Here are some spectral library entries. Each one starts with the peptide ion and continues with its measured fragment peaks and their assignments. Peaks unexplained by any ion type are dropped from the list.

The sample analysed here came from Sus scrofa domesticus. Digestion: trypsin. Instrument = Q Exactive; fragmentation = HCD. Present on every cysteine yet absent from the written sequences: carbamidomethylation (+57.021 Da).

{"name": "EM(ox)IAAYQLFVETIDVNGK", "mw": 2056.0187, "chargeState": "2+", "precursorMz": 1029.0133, "masses": [277.084, 259.073, 372.156, 443.193, 532.272, 318.176, 390.167, 746.401, 147.112, 417.244, 514.230, 1121.579, 213.086, 204.133, 875.445, 974.514, 515.241, 292.127, 645.356, 242.149, 1235.668, 461.205, 330.164, 301.150, 1234.660, 229.117, 363.165, 261.126, 185.128, 1597.812, 201.123, 332.163, 256.165, 631.306, 468.242, 261.159, 857.437, 326.170, 1345.700, 312.155, 197.128, 215.139, 247.143, 1596.816, 405.214], "heights": [999, 830, 794, 648, 549, 533, 431, 338, 317, 302, 299, 289, 251, 242, 227, 223, 214, 200, 199, 195, 165, 163, 155, 153, 151, 134, 130, 123, 118, 117, 113, 108, 106, 104, 103, 102, 101, 98, 98, 96, 96, 90, 90, 85, 85], "label": ["b2", "b2-H2O", "b3-H2O", "b4-H2O", "y5", "y3", "b3", "y7", "y1", "y4", "b5-H2O", "y10", "b2-CH4SO", "y2", "y8", "y9", "y5-NH3", "int(YQ)", "y6", "int(QL)", "y11 isotope", "b4", "int(VET)", "y3-NH3", "y11", "int(VE)", "int(AYQ)", "int(M(ox)I)", "int(IA)", "y14 isotope", "int(VE-CO)", "int(M(ox)IA)", "int(IAA)", "b6-CH4SO", "b5-CH4SO", "int(LF)", "y8-H2O", "b3-CH4SO", "y12-NH3", "int(VET-H2O)", "int(TI-H2O)", "int(TI)", "int(FV)", "y14", "int(YQL)"]}
Reliability: confident

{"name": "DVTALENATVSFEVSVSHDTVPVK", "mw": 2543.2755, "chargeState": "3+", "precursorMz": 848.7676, "masses": [187.106, 343.232, 298.138, 369.174, 215.101, 1530.769, 1068.562, 316.148, 387.184, 882.462, 1167.629, 269.123, 1296.672, 1443.738, 243.132, 795.432, 197.127, 765.888, 981.531, 543.346, 1629.847, 286.174, 500.270, 658.376, 186.086, 357.175, 364.148, 244.090, 201.122, 866.447, 185.127, 215.137, 315.128, 246.180, 235.106, 865.946, 428.212, 287.134, 297.118, 1730.880, 442.299, 288.153, 815.420, 207.111, 463.216, 416.174, 226.081, 277.116, 415.216, 453.204], "heights": [999, 745, 677, 629, 507, 364, 353, 334, 249, 248, 203, 174, 171, 135, 124, 109, 109, 102, 96, 96, 84, 82, 82, 77, 75, 74, 73, 71, 71, 70, 70, 66, 64, 62, 61, 55, 53, 52, 51, 50, 49, 49, 49, 48, 48, 47, 47, 43, 43, 39], "label": ["a2", "y3", "b3-H2O", "b4-H2O", "b2", "y14", "y10", "b3", "b4", "y8", "y11", "int(NAT-H2O)", "y12", "y13", "int(LE)", "y7", "int(VP)", "y14^2+", "y9", "y5", "y15", "int(TAL)", "b5", "y6", "int(NA)", "int(LEN)", "int(SFE)", "int(EN)", "int(VT)", "y16^2+ isotope", "int(AL)", "int(LE-CO)", "int(ENA)", "y2", "int(SF)", "y16^2+", "int(ALEN)", "int(NAT)", "int(ENA-H2O)", "y16", "y4", "a3", "y15^2+", "int(SF-CO)", "int(VSFE)", "int(ENAT)", "int(EN-H2O)", "int(FE)", "int(TALE)", "int(HDTV)"]}
Reliability: confident

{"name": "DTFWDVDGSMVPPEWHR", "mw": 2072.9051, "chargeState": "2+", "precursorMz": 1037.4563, "masses": [821.401, 346.138, 159.091, 1195.559, 175.118, 1310.591, 498.256, 449.179, 920.472, 804.376, 302.112, 1525.682, 1410.661, 1524.686, 724.350, 364.149, 334.154, 217.081, 1051.514, 1409.652, 550.229, 199.071, 516.207, 764.317, 312.180, 1139.538, 665.251, 249.123, 1138.540, 803.389, 189.086, 197.128, 510.233, 215.102, 627.298, 401.179, 221.127, 1293.573, 306.160, 187.107, 324.154, 158.092, 227.102, 1178.549, 1005.389, 746.320, 318.145, 532.224], "heights": [999, 276, 233, 219, 209, 190, 147, 124, 124, 121, 98, 95, 81, 80, 80, 79, 78, 76, 73, 73, 70, 61, 54, 48, 48, 45, 43, 41, 41, 35, 33, 33, 31, 31, 30, 29, 29, 28, 26, 26, 24, 17, 17, 15, 15, 15, 15, 14], "label": ["y6", "b3-H2O", "Imm-W", "y10", "y1", "y11", "y3", "int(FWD)", "y7", "y6-NH3", "int(WD)", "y13 isotope", "y12 isotope", "y13", "y5", "b3", "int(FW)", "b2", "y8", "y12", "b4", "b2-H2O", "int(WDVD)", "b6", "y2", "y9 isotope", "b5", "int(TF)", "y9", "y6-H2O", "a2", "int(VP)", "int(PPEW)", "int(DV)", "y4", "int(WDV)", "int(TF-CO)", "y11-NH3", "int(FW-CO)", "int(DV-CO)", "int(PPE)", "y1-NH3", "int(PE)", "y10-NH3", "b9-H2O", "b6-H2O", "int(SMV)", "b4-H2O"]}
Reliability: confident

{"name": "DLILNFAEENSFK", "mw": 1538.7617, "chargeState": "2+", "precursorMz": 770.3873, "masses": [229.117, 201.123, 120.081, 129.102, 342.201, 147.113, 1085.485, 824.373, 1198.569, 130.086, 971.439, 495.255, 753.330, 624.298, 381.212, 294.180, 1068.465, 341.217], "heights": [999, 924, 422, 311, 277, 236, 203, 182, 159, 146, 133, 112, 109, 104, 84, 64, 58, 53], "label": ["b2", "a2", "Imm-F", "y1-H2O", "b3", "y1", "y9", "y7", "y10", "y1-NH3", "y8", "y4", "y6", "y5", "y3", "y2", "y9-NH3", "int(ILN)"]}
Reliability: confident

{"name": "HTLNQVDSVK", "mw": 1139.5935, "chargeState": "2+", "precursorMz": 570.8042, "masses": [110.071, 86.097, 147.112, 129.102, 239.113, 130.086, 84.081, 333.213, 562.292, 561.797, 448.238, 84.045, 902.489, 594.298, 246.181, 1003.535, 211.119, 101.071, 187.144, 243.108, 877.411, 790.385, 789.404, 808.391, 203.065, 215.139, 221.103, 466.242, 343.160, 297.654, 576.288, 356.193, 547.305, 675.358, 175.071, 87.056], "heights": [999, 476, 262, 236, 183, 169, 156, 88, 77, 77, 62, 56, 52, 48, 46, 44, 44, 43, 41, 39, 39, 36, 33, 32, 31, 30, 29, 26, 24, 24, 23, 23, 20, 19, 19, 19], "label": ["Imm-H", "Imm-L/I", "y1", "y1-H2O", "b2", "y1-NH3", "Imm-K-NH3", "y3", "precursor-NH3^2+", "precursor-H2O^2+", "y4", "Imm-Q-NH3", "y8", "b5", "y2", "y9", "a2", "Imm-Q", "int(TL-CO)", "int(NQ)", "b8-H2O", "b7-H2O", "y7", "b7", "int(DS)", "int(TL)", "b2-H2O", "b4", "int(QVD)", "b5^2+", "b5-H2O", "int(LNQ)", "y5", "y6", "int(DS-CO)", "Imm-N"]}
Reliability: confident